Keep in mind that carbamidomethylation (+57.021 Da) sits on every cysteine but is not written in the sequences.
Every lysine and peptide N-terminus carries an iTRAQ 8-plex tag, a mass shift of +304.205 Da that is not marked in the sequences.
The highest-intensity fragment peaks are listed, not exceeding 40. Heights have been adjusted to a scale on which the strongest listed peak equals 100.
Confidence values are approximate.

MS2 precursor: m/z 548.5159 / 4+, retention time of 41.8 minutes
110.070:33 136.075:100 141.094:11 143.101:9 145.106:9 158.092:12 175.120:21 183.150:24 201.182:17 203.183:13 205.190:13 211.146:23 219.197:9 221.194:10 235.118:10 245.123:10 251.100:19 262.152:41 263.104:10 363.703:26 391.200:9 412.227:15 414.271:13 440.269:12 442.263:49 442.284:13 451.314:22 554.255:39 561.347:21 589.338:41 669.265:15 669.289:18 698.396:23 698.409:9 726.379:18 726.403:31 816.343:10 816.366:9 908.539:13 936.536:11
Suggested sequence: HFHPLFEYFDYESR, confident
PTMs: only the fixed ones | Molecular formula: C98[13C]7H139N24[15N]O27 | Mass error: -6.0 ppm | Source protein: Vacuolar protein sorting-associated protein 35 (VPS35, A0ABI7W6R7) | Location: 435-448 | Organism: Felis catus | Measured neutral mass: 2190.034 Da | Order not shown by the fragments: F6-Y8
Ion assignments:
110.070 33 imm H
136.075 100 imm Y
141.094 11 unknown
143.101 9 unknown
145.106 9 unknown
158.092 12 y1-17
175.120 21 y1
183.150 24 internal PL-28
201.182 17 unknown
203.183 13 unknown
205.190 13 unknown
211.146 23 internal PL
219.197 9 unknown
221.194 10 unknown
235.118 10 internal HP
245.123 10 y2-17
251.100 19 unknown
262.152 41 y2
263.104 10 internal FD
363.703 26 b3(2+)
391.200 9 y3
412.227 15 b4(2+)
414.271 13 a1
440.269 12 unknown
442.263 49 b1
442.284 13 unknown
451.314 22 unknown
554.255 39 y4
561.347 21 a2
589.338 41 b2
669.265 15 unknown
669.289 18 y5
698.396 23 unknown
698.409 9 a3
726.379 18 unknown
726.403 31 b3
816.343 10 y6
816.366 9 unknown
908.539 13 a5
936.536 11 b5

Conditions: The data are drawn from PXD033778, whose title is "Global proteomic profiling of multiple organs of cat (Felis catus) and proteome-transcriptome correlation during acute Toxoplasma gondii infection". The specimen is from Felis catus. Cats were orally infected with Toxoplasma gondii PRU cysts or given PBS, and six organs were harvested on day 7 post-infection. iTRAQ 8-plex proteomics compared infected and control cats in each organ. Protease: trypsin. The spectra were recorded on TripleTOF 5600.